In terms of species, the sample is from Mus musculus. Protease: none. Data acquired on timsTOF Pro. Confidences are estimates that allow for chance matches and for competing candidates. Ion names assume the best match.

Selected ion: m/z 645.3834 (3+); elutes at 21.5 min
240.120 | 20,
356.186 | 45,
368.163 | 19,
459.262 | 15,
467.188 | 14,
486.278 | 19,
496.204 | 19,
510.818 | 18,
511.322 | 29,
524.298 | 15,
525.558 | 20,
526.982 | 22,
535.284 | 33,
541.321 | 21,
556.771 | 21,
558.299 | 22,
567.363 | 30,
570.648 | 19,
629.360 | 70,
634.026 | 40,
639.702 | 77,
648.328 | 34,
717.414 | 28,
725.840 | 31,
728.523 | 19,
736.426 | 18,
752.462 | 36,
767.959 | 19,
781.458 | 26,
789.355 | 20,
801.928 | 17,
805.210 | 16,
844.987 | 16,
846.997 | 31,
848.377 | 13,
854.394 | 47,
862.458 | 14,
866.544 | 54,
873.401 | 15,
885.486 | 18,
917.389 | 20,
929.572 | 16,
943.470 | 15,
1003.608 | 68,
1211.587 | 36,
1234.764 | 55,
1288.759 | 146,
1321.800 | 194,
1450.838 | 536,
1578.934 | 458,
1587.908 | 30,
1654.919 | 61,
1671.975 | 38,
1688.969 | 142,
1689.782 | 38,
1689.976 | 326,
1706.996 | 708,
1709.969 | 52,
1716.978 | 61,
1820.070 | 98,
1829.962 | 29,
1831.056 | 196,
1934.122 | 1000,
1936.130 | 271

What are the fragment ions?
510.818 → y9++
567.363 → y10++
1234.764 → y11+
1321.800 → y12+
1450.838 → y13+
1578.934 → y14+
526.982 → y14+++
1706.996 → y15+
1820.070 → y16+
356.186 → b3+
541.321 → y5-NH3+
866.544 → y8-NH3+
1003.608 → y9-NH3+
717.414 → y13-NH3++
781.458 → y14-NH3++
1688.969 → y15-H2O+
1689.976 → y15-NH3+
844.987 → y15-H2O++
639.702 → precursor-NH3+++
1934.122 → precursor+

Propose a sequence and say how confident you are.
NIQKESTLHLVLRLRGG, probability 99%